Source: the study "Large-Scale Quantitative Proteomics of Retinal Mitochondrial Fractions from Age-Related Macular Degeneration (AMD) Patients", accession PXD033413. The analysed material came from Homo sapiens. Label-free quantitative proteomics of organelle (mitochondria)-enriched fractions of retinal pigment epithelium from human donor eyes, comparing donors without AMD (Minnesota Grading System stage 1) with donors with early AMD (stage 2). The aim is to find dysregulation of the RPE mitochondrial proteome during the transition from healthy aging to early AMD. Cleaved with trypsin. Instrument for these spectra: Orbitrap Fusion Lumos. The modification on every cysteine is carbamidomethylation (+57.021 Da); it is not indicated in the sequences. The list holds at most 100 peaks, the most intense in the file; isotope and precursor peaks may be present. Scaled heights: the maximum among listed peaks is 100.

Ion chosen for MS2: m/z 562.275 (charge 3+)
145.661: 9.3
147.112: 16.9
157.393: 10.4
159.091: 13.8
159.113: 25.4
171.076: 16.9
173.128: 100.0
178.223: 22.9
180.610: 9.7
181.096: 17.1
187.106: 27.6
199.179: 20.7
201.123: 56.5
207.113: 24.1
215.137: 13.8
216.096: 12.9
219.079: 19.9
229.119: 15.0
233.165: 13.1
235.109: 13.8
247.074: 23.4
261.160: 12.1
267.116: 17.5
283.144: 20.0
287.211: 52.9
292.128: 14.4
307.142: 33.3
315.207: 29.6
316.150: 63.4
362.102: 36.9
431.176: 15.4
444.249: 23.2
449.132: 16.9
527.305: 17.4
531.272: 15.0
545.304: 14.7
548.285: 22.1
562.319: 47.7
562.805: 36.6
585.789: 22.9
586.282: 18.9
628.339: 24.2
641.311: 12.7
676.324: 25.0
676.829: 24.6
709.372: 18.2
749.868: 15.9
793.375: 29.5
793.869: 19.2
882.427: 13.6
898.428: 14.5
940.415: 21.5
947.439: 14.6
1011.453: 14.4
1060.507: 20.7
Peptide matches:
#1 VSFYQLS[Formyl]HFLQCK	fairly confident
Mods: formylation on S7
Elemental formula: C78H113N19O21S
Calculated mass: 1683.8079 Da
Matched intensity: 23%
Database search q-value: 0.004
Species: Homo sapiens
Neutral mass: 1683.803 Da
Order taken from the database: Y4-Q5, S7-F9, L10-Q11
Peak labels:
y1 +K: 147.112
y2 +C: 307.142
y4 +LQ: 548.285
y7 +S[Formyl]HF: 947.439
y8 +L: 1060.507
y10^2 +YQ: 676.324
y11^2 +F: 749.868
y12^2 +S: 793.375
b2 +VS: 187.106
y9-18^2: 585.789
y9-17^2: 586.282
a2: 159.113
y10^2 M+1: 676.829